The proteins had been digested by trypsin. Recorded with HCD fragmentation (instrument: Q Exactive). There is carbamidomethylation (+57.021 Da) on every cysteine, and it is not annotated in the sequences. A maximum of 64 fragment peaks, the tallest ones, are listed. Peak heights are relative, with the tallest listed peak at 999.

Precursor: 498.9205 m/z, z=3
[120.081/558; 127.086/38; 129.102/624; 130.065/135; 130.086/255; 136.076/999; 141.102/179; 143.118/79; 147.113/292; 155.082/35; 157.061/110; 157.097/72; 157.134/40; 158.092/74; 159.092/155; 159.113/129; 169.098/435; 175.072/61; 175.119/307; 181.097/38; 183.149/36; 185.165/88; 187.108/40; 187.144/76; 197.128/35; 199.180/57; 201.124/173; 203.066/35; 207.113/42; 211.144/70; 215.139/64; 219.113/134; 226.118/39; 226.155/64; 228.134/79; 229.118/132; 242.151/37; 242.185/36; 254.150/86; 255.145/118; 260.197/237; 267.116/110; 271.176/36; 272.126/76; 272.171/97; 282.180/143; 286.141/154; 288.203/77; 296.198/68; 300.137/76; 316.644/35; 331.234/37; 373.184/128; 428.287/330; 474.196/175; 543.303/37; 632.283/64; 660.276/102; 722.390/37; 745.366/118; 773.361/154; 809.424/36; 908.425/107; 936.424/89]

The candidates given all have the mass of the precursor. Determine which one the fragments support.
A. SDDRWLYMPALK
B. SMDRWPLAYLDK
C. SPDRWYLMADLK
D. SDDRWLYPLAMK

SDDRWLYMPALK (A). Matches (b and y ions) = 10 for A, 1 for B, 2 for C and 7 for D.

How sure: confident
Annotation:
mz,ion
136.076,imm(Y)
129.102,y_1-H2O
428.287,y_4
147.113,y_1
130.086,y_1-NH3
260.197,y_2
474.196,b_4
159.092,imm(W)
773.361,b_6
282.180,int. PAL
745.366,a_6
908.425,a_7
660.276,b_5
936.424,b_7
300.137,int. MPA
632.283,a_5
175.072,a_2
722.390,y_6
331.234,y_3
242.185,y_2-H2O
203.066,b_2